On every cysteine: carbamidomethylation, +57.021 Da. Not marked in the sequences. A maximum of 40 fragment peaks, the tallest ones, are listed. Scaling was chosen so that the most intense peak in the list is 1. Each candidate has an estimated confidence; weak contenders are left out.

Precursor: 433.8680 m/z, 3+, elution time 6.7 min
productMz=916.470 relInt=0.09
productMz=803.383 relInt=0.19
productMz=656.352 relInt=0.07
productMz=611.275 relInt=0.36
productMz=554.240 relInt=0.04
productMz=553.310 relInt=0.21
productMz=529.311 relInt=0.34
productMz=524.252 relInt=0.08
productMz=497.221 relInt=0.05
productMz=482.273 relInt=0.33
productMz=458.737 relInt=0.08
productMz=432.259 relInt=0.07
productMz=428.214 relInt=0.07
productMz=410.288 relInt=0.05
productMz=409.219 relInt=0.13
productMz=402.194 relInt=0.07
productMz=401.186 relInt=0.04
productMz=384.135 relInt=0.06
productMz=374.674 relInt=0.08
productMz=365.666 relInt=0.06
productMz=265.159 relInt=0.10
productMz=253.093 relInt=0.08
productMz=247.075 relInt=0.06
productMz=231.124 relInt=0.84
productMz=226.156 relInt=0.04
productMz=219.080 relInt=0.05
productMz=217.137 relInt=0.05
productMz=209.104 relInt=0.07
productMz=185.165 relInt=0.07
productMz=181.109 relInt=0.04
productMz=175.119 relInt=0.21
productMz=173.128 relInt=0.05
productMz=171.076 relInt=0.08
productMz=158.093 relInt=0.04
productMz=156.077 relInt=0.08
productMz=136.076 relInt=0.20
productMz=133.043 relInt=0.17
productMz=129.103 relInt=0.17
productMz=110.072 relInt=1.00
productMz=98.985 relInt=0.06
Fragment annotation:
* 110.072 = immonium H
* 529.311 = y4
* 175.119 = y1
* 803.383 = y7
* 133.043 = immonium C(cam)
* 265.159 = y4++
* 916.470 = y8
* 458.737 = y8++
* 524.252 = y9++
* 253.093 = b2
* 432.259 = y3
* 402.194 = y7++
* 247.075 = internal N(deam)M
* 384.135 = b3
* 497.221 = b4
* 219.080 = internal N(deam)M-CO
* 226.156 = internal PK
* 158.093 = y1-NH3
* 554.240 = b5
Leading candidate: HN(deam)MLGGCPKER 98%
Modifications: deamidation on N2
Theoretical neutral mass: 1298.5860 Da
Explained intensity: 48%
Bonds covered: 7 of 10
Source protein: Glutathione S-transferase class-mu 26 kDa isozyme (P08515)
Protein positions: 79-89
Organism: Schistosoma japonicum
Precursor neutral mass: 1298.582 Da

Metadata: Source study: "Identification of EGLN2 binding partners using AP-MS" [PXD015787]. The biological source of the sample is Homo sapiens. Enzymatic digestion was performed using trypsin. Peptides were fragmented with HCD and the spectra were recorded on Q Exactive.